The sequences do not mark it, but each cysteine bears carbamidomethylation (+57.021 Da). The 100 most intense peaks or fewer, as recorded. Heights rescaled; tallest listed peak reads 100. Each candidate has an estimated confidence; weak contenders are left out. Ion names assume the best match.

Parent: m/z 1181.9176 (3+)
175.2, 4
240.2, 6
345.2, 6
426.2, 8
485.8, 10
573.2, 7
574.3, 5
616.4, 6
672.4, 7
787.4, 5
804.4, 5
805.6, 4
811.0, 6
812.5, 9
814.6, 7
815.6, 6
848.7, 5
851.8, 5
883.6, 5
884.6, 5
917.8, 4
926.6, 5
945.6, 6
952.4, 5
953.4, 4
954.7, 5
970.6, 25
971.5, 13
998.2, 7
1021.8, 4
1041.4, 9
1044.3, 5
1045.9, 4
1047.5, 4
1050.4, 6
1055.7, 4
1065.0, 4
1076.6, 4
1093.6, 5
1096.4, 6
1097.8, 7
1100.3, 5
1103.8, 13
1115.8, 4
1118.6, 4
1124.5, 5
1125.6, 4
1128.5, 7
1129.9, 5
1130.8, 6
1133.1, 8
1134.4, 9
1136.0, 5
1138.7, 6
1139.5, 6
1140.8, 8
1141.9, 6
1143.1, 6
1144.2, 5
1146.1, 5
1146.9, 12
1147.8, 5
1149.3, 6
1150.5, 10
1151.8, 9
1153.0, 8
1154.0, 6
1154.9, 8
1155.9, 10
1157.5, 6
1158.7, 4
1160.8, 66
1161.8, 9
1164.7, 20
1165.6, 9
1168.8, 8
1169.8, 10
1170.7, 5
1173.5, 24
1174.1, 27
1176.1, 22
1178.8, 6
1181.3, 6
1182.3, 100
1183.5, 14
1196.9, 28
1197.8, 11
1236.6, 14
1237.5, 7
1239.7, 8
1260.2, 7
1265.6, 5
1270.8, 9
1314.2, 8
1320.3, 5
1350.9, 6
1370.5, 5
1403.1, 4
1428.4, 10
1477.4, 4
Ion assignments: 175.2 = y1 +R; 616.4 = y5; 812.5 = y7 +PV; 883.6 = y8 +A; 954.7 = y18(2+); 998.2 = y19(2+) +S; 1041.4 = y20(2+) +S; 1196.9 = y23(2+) +PTI; 1270.8 = y24(2+) +F; 1314.2 = y25(2+) +S; 1428.4 = y27(2+) +DL; 804.4 = b7; 1124.5 = b22(2+); 945.6 = y18-H2O(2+); 240.2 = b2-NH3; 426.2 = b4-NH3; 573.2 = b5-NH3; 672.4 = b6-NH3; 787.4 = b7-NH3; 1134.4 = b10-NH3; 1115.8 = b22-H2O(2+); 1176.1 = parent-H2O(3+)
Match: QQADFVDLSFPTISSTGPN[Deamidated]GAIIHYAPVPETNR (75%)

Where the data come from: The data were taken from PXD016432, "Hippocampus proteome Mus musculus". Species sampled: Mus musculus. The study tested whether faecal microbiota transplant from aged donor mice into antibiotic-treated young adult recipients alters the hippocampus, comparing recipients of aged-donor and age-matched adult-donor microbiota. Label-free quantitative proteomics was applied to recipient hippocampus tissue. The proteins had been digested by trypsin. Spectra were recorded on Orbitrap Fusion ETD using HCD fragmentation. Fragments were measured at unit resolution, so match them within 0.5 m/z.